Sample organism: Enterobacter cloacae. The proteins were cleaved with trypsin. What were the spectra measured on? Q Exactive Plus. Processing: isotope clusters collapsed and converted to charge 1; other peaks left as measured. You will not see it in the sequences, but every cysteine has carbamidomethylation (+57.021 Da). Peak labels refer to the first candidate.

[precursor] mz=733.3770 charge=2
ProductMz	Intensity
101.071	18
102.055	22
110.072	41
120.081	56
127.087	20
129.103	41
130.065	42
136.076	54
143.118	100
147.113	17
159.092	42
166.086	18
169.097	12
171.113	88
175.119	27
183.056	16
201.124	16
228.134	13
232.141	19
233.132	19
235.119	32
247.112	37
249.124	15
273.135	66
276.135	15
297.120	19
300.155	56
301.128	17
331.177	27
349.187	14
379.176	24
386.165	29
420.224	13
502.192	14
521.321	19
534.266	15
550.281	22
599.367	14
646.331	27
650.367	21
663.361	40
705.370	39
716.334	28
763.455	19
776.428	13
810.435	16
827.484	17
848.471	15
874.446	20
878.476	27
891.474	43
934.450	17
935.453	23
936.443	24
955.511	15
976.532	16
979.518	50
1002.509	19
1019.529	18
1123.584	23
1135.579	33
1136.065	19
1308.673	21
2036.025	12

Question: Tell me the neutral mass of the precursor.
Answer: 1464.739 Da, found by subtracting 1.00728 from the m/z and multiplying the difference by 2.

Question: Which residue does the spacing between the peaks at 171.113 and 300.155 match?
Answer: With a residue mass of 129.043, glutamate (E) matches the gap of 129.042.

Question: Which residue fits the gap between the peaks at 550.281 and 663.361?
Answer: Here the gap is 113.080, a match for leucine or isoleucine (L/I) with its residue mass of 113.084.

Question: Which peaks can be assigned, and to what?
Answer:
- Q immonium, 101.071
- E immonium, 102.055
- F immonium, 120.081
- a2, 143.118
- b2, 171.113
- y1, 175.119
- y2, 232.141
- b3, 300.155
- y3, 379.176
- y4, 550.281
- y5-CH4SO, 599.367
- y5, 663.361
- y7-NH3, 874.446
- y7, 891.474
- y8-NH3, 1002.509
- y8, 1019.529

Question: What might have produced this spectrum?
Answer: AVEFQDILK(carb)M(ox)GR
Estimated confidence: probable, 90%